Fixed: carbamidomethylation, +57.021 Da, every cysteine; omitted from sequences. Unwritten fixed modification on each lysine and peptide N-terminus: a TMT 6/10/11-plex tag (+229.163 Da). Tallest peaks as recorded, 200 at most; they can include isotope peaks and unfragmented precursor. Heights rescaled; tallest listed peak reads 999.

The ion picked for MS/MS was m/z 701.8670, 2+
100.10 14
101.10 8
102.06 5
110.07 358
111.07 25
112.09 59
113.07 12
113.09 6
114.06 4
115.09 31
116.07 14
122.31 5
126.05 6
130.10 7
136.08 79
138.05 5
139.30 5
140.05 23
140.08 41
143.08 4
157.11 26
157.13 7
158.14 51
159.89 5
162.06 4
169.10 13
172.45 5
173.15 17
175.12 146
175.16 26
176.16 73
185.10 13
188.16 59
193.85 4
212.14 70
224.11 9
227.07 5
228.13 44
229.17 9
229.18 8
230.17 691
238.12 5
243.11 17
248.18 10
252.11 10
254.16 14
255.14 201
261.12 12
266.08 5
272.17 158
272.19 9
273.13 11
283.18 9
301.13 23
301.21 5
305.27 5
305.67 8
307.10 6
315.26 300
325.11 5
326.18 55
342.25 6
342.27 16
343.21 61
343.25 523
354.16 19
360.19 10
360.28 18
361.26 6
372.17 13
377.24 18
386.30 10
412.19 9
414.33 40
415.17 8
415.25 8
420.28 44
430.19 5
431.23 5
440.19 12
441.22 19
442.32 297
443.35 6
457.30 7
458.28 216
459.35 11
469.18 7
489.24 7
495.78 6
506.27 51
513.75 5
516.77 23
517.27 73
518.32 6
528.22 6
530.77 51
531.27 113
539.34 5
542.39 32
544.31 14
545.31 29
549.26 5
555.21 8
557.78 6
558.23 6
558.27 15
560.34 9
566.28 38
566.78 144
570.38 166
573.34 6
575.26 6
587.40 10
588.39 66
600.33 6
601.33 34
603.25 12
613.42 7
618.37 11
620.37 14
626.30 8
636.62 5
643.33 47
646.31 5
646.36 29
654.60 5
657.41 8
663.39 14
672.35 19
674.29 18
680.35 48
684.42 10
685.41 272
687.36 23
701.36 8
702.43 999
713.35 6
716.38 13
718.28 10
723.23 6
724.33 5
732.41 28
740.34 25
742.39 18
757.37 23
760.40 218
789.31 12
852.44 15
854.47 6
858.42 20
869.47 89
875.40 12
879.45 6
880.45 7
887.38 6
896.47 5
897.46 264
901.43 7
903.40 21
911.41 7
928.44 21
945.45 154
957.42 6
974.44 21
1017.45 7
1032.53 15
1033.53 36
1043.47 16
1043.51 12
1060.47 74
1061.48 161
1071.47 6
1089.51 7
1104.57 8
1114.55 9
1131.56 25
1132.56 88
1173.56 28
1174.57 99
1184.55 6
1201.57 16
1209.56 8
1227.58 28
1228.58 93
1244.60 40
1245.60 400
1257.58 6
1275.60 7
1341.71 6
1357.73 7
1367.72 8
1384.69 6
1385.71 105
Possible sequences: {"IDSTNHYAPR": "99%"}
Chemical formula: C58[13C]4H96N17[15N]O19 | Calculated monoisotopic mass: 1401.7204 Da | Precursor error: -0.7 ppm | Cleavages seen: 9 of 9 | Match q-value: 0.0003 | Precursor neutral mass: 1401.719 Da | Stretches of unproven order: none
Fragment assignments:
mz,ion
230.17,intact tag
343.25,b1
110.07,Imm-H
315.26,a1
897.46,b6
760.40,b5
458.28,b2
255.14,y2-NH3
272.17,y2
945.45,y8
175.12,y1
869.47,a6
136.08,Imm-Y
1060.47,y9
343.21,y3
112.09,Imm-R-NH3
326.18,y3-NH3
530.77,b7++
506.27,y4
643.33,y5
566.28,b8++
545.31,b3
646.36,b4
732.41,a5
157.11,y1-H2O
111.07,Imm-H M+1
740.34,y6-NH3
1131.56,b8
757.37,y6
301.13,internal HY
858.42,y7
742.39,b5-H2O
254.16,y2-H2O
169.10,internal AP
372.17,internal HYA
440.19,internal STNH
618.37,a4
273.13,internal HY-CO
252.11,internal NH
224.11,internal NH-CO
415.17,internal NHY
626.30,y5-NH3
489.24,y4-NH3
113.09,Imm-R-NH3 M+1
879.45,b6-H2O

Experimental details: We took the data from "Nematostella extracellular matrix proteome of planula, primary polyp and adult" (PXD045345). Derived from Nematostella vectensis. Conditions of this sample: material: decellularized mesoglea (extracellular matrix). The peptides result from digestion with trypsin. Mass spectrometer: Q Exactive.